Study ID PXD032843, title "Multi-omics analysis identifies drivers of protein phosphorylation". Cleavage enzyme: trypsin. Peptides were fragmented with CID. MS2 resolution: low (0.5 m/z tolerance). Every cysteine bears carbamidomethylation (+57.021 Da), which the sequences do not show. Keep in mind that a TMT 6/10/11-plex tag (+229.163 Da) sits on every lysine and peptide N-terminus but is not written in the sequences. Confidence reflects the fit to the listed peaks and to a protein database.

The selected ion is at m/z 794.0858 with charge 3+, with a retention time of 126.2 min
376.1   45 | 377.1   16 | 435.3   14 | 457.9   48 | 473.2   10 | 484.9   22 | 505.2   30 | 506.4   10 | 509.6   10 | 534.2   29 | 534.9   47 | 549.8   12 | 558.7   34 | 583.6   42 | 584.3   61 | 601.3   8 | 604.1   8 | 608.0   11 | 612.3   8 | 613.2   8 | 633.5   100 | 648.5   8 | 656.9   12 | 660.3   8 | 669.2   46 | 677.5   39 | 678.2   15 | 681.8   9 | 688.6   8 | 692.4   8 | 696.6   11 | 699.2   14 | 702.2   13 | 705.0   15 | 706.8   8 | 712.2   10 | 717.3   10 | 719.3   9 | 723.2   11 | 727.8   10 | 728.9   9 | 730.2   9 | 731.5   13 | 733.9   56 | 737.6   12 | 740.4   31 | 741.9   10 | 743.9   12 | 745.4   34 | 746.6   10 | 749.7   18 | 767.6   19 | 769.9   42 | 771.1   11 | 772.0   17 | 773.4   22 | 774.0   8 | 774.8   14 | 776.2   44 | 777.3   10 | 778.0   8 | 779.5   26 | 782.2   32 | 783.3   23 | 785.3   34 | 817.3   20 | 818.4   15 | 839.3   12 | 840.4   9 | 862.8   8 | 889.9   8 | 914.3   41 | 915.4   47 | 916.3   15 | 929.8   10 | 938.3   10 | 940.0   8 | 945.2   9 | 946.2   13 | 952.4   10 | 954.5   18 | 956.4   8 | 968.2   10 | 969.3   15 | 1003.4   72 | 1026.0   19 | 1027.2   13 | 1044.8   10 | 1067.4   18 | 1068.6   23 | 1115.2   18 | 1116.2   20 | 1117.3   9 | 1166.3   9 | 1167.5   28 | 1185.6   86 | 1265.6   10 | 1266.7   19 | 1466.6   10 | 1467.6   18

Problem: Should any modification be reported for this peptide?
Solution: Yes, namely phosphorylation on S14.

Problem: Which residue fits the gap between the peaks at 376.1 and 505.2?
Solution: The interval measures 129.1 and matches glutamate (E), residue mass 129.0.

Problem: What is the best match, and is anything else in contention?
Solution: LSVQDPVVVVAEDS(+79.97)QEK
Est. probability: 0.99

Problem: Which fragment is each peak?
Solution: 376.1 y1, 377.1 y1 isotope, 505.2 y2, 506.4 y2 isotope, 534.2 b8++, 558.7 y8-H3PO4++ or y7++, 584.3 b9++, 608.0 y8++, 633.5 b10++ or y3, 669.2 b11++, 706.8 y10++, 733.9 b12++, 862.8 y13++, 889.9 b15-H3PO4++, 915.4 y5, 916.3 y5 isotope, 1003.4 b16++

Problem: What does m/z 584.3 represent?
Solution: The identity of the m/z 584.3 peak is b9++: the first 9 residues (LSVQDPVVV), charge 2+.

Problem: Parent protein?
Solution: Solute carrier family 38 member 10 (Slc38a10, Q5I012), residues 428 to 444.

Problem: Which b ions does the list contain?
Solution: b8, b9, b11, b12 and b16.